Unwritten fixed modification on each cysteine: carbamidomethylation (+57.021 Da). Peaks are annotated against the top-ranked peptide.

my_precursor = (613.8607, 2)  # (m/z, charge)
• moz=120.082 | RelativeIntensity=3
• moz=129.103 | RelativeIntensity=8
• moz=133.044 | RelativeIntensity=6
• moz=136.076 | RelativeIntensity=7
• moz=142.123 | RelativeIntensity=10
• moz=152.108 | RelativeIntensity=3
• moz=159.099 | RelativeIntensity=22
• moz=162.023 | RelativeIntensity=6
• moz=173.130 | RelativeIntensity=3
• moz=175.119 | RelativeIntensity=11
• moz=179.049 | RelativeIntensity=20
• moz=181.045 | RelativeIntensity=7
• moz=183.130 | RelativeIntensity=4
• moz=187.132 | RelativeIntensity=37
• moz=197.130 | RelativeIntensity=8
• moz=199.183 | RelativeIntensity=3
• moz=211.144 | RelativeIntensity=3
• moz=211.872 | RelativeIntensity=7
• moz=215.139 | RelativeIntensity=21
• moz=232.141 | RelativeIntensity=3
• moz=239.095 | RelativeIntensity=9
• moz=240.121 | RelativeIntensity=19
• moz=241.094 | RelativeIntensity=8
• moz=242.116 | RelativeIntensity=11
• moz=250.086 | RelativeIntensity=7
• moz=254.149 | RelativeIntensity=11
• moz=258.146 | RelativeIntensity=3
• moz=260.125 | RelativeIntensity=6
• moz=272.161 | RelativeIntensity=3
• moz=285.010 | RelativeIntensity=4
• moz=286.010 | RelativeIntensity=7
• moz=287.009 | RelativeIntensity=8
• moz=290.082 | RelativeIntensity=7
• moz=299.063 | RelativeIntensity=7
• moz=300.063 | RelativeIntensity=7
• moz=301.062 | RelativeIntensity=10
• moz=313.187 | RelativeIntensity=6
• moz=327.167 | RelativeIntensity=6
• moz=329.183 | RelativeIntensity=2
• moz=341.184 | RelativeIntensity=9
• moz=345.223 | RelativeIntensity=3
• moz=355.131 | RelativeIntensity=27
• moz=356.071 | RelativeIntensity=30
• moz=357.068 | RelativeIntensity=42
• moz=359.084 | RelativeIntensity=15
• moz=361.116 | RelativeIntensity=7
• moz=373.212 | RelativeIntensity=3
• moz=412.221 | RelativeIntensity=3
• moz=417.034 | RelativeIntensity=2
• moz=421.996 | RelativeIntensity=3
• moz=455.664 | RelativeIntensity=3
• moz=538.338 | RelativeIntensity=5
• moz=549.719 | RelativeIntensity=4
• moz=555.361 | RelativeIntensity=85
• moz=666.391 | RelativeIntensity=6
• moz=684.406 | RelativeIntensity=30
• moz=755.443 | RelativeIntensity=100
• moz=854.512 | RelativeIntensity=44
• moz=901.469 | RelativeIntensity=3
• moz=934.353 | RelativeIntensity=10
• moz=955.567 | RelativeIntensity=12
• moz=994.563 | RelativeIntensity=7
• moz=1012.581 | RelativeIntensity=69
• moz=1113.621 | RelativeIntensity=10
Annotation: y_1 (175.119), b_2-H2O (197.130), int. PI (211.144), b_2 (215.139), y_2 (232.141), int. TGT-H2O (242.116), b_3-H2O (254.149), int. GTV (258.146), int. TGT (260.125), b_3 (272.161), int. GTVA (329.183), y_3 (345.223), b_4 (373.212), y_5-NH3 (538.338), y_5 (555.361), y_6-H2O (666.391), y_6 (684.406), y_7 (755.443), y_8 (854.512), y_9 (955.567), y_10-H2O (994.563), y_10 (1012.581), y_11 (1113.621)
Possible peptides:
#1 LTGTVAEPILGR, 99%
Mods: none | Formula: C54H95N15O17 | Theoretical neutral mass: 1225.7030 Da | Share of listed intensity explained: 53% | Cleavages seen: 10 of 11 | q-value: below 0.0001 | From protein: Phosphoserine phosphatase (serB, Q57CB6) | Position in protein: 148-159 | Species: Brucella abortus

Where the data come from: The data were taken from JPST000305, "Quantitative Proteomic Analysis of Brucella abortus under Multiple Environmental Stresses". The sample was sourced from Brucella abortus. Cells were washed, sonicated in lysis buffer, then proteins were reduced, alkylated and trypsin-digested in solution. Nano-LC C18, 195 min gradient, Q Exactive HF, data-dependent top-15 HCD, label-free quantification with Proteome Discoverer/SEQUEST. Conditions of this sample: strain: 104-M; material: cells. Peptides were generated by digestion with trypsin.